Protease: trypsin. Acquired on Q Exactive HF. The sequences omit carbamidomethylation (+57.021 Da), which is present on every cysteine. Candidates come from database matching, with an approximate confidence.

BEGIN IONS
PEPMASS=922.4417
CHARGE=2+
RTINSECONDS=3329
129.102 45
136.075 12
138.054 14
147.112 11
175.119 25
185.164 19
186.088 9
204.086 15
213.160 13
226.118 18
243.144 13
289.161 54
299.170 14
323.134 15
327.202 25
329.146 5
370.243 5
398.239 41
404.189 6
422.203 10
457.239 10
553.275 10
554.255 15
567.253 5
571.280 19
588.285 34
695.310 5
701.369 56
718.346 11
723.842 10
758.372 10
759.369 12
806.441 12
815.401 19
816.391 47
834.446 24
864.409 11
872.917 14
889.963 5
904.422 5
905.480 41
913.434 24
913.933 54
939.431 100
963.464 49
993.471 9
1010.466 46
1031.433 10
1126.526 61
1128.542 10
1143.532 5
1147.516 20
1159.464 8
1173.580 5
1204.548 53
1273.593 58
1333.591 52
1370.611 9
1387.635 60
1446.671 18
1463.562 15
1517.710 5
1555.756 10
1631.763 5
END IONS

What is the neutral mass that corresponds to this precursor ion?
1842.869 Da, from (m/z − 1.00728) × 2.

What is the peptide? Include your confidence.
VDNKNFYFDIGQNNR (0.99)

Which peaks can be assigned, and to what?
m/z 136.075: immonium Y
m/z 175.119: y(1)
m/z 186.088: int GQ
m/z 243.144: int NK
m/z 289.161: y(2)
m/z 299.170: int IGQ
m/z 329.146: b(3)
m/z 457.239: b(4)
m/z 553.275: b(5)-H2O
m/z 554.255: b(5)-NH3
m/z 571.280: b(5)
m/z 588.285: y(5)
m/z 701.369: y(6)
m/z 718.346: b(6)
m/z 758.372: y(12)++
m/z 815.401: y(13)++
m/z 816.391: y(7)
m/z 913.434: parent-H2O++
m/z 913.933: parent-NH3++
m/z 963.464: y(8)
m/z 1010.466: b(8)-H2O
m/z 1126.526: y(9)
m/z 1273.593: y(10)
m/z 1370.611: y(11)-NH3
m/z 1387.635: y(11)
Looks chimeric with: VLNAIEGHAPFQYDNR (2+), giving b(2) 213.160, b(3) 327.202, b(4) 398.239, y(3) 404.189, y(4) 567.253, y(5) 695.310, b(8) 834.446, b(9) 905.480, y(7) 939.431, y(10) 1204.548, y(11) 1333.591, y(12) 1446.671, y(13) 1517.710, b(14) 1555.756, y(14) 1631.763